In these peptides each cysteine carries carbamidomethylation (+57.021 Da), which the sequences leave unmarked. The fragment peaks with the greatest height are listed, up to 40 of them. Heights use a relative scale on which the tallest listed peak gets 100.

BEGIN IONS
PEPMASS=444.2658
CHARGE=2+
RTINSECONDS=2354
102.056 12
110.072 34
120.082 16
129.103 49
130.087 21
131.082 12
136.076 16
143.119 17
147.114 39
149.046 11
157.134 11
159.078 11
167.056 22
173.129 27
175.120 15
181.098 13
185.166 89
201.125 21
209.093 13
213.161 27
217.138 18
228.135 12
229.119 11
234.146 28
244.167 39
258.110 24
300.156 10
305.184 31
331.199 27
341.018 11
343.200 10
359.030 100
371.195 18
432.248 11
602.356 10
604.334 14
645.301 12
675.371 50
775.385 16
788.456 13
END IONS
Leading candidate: VLADAIASK - 99%
Chemical formula: C39H70N10O13
Calculated mass: 886.5124 Da
Mass error: +5.2 ppm
Intensity explained: 47%
Bonds covered: 6 of 8
Source protein: GTPase-activating protein (RNA1, A0A1D8PJD7)
Residues: 305-313
Species: Candida albicans
Measured neutral mass: 886.517 Da
Order taken from the database: D4-I6
Assigned peaks:
mz,ion
129.10,y1-H2O
130.09,y1-NH3
147.11,y1
185.17,a2
201.13,y4-NH3++
213.16,b2
234.15,y2
258.11,internal ADA
300.16,internal LAD
305.18,y3
343.20,internal AIAS
371.20,internal LADA
604.33,y6
675.37,y7
788.46,y8

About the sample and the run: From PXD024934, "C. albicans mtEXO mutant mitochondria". Organism(s): Candida albicans. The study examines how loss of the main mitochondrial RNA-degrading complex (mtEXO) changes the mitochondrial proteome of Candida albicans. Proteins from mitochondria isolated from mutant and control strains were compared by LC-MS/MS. Recorded for this sample: material: isolated mitochondria; extract: FASP trypsin digest. The sample was digested using trypsin. MS instrument: LTQ Orbitrap Elite | fragmentation: HCD.